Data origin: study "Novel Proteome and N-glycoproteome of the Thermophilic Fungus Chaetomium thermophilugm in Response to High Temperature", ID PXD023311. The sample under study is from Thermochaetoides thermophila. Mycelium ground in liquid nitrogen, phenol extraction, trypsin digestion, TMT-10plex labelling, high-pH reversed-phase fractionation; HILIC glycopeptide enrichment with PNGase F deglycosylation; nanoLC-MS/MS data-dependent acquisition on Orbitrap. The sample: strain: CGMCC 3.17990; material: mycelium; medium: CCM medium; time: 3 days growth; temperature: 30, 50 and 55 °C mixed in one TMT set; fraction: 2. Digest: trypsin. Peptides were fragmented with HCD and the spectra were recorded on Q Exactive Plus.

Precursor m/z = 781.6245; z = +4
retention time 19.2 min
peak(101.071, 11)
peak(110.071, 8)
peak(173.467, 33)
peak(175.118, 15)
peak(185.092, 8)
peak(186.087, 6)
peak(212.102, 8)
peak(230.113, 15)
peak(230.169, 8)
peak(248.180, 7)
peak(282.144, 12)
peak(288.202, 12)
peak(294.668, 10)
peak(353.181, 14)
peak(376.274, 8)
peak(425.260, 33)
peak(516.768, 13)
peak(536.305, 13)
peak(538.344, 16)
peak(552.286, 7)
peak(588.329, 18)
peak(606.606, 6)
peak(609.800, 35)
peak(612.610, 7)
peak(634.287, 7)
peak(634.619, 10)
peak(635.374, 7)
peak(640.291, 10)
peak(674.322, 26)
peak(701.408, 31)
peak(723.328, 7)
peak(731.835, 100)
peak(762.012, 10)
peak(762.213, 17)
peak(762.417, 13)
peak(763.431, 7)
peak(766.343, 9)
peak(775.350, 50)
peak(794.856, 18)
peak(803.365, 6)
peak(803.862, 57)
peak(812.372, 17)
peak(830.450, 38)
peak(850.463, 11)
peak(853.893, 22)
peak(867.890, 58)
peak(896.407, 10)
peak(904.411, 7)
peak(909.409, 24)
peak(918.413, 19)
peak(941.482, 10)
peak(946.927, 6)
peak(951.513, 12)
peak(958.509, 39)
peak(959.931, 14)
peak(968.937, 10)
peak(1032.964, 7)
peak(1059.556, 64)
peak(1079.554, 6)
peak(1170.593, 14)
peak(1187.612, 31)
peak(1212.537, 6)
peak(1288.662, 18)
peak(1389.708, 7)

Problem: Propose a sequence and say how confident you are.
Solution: [TMT6plex]-SRDPFAEADEDSGQTTQTQEYIHIR 99%

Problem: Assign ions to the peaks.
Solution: 175.118: y1; 288.202: y2; 425.260: y3; 538.344: y4; 701.408: y5; 830.450: y6; 958.509: y7; 1059.556: y8; 1187.612: y9; 1288.662: y10; 1389.708: y11; 588.329: b3; 294.668: b3²⁺; 516.768: b7²⁺; 552.286: b8²⁺; 609.800: b9²⁺; 674.322: b10²⁺; 731.835: b11²⁺; 775.350: b12²⁺; 803.862: b13²⁺; 867.890: b14²⁺; 918.413: b15²⁺; 968.937: b16²⁺; 1032.964: b17²⁺; 941.482: y7-NH3; 1170.593: y9-NH3; 766.343: b12-H2O²⁺; 794.856: b13-H2O²⁺; 909.409: b15-H2O²⁺; 959.931: b16-H2O²⁺; 186.087: int(GQ); 212.102: int(QT-H2O); 230.113: int(QT); 101.071: imm. Q; 110.071: imm. H; 230.169: intact tag